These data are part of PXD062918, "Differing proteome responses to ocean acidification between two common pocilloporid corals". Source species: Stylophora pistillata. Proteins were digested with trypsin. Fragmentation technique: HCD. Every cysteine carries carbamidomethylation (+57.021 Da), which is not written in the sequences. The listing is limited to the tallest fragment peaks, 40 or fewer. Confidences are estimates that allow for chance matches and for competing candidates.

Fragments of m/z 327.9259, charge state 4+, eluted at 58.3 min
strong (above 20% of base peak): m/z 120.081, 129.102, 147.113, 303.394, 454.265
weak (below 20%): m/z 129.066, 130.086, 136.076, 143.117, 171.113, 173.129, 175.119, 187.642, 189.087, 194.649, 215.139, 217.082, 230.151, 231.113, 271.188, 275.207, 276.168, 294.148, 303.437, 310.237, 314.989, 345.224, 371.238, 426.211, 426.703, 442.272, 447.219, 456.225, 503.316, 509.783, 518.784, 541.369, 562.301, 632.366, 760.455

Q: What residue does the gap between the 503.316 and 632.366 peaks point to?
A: The gap comes to 129.050. The residue that fits is glutamate (E), residue mass 129.043.

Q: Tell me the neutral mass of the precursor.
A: First m/z − 1.00728, then × 4: 1307.674 Da.

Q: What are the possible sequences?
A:
  AGGSEFKEEVKK (very strong, 99%)

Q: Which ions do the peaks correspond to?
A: 129.102: y(1)-H2O, 120.081: imm(F), 147.113: y(1), 454.265: y(7)^2, 130.086: y(1)-NH3, 509.783: y(8)-H2O^2, 632.366: y(5), 562.301: y(9)^2, 275.207: y(2), 187.642: y(3)^2, 518.784: y(8)^2, 129.066: b(2), 503.316: y(4), 760.455: y(6)

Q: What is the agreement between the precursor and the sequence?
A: Calculated m/z 327.9253 implies an error of +1.8 ppm.

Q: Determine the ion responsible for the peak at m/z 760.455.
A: Ion: y(6). m/z: 760.455. Corresponds to the last 6 residues (KEEVKK), charge 1+.

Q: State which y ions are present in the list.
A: y1, y2, y3, y4, y5, y6, y7, y8 and y9.

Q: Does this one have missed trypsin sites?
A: It contains 2, located after K7 and K11.